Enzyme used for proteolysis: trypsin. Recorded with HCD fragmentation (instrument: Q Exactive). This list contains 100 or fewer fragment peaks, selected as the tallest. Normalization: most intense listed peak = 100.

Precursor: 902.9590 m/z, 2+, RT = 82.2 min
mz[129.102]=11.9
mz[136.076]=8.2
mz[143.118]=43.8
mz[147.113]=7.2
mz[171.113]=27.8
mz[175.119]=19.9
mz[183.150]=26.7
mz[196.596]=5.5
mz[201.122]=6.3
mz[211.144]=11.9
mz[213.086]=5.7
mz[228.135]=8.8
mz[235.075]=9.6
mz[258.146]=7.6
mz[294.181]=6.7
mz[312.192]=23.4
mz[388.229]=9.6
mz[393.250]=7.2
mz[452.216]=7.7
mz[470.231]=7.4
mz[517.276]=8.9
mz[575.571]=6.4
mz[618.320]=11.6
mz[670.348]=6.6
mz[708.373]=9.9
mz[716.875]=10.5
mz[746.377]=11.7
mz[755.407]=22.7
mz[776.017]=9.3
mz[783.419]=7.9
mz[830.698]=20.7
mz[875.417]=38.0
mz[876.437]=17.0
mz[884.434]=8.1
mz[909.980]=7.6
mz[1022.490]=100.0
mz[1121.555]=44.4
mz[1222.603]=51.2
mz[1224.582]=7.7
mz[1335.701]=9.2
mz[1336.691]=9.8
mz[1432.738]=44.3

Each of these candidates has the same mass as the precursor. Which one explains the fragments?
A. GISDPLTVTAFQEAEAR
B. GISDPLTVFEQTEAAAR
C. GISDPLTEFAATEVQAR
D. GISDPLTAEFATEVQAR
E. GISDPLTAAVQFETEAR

Select B (GISDPLTVFEQTEAAAR). The matched b and y ions number 11 for A, 16 for B, 9 for C, 11 for D and 10 for E.

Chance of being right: 0.99
Peaks accounted for: 175.119 -> y(1); 388.229 -> y(4); 517.276 -> y(5); 618.320 -> y(6); 746.377 -> y(7); 875.417 -> y(8); 1022.490 -> y(9); 1121.555 -> y(10); 1222.603 -> y(11); 1335.701 -> y(12); 1432.738 -> y(13); 716.875 -> y(13)^2; 171.113 -> b(2); 258.146 -> b(3); 470.231 -> b(5); 783.419 -> b(8); 708.373 -> y(13)-NH3^2; 452.216 -> b(5)-H2O; 143.118 -> a(2); 183.150 -> internal PL-CO; 201.122 -> internal IS; 211.144 -> internal PL; 213.086 -> internal DP; 294.181 -> internal PLT-H2O; 312.192 -> internal PLT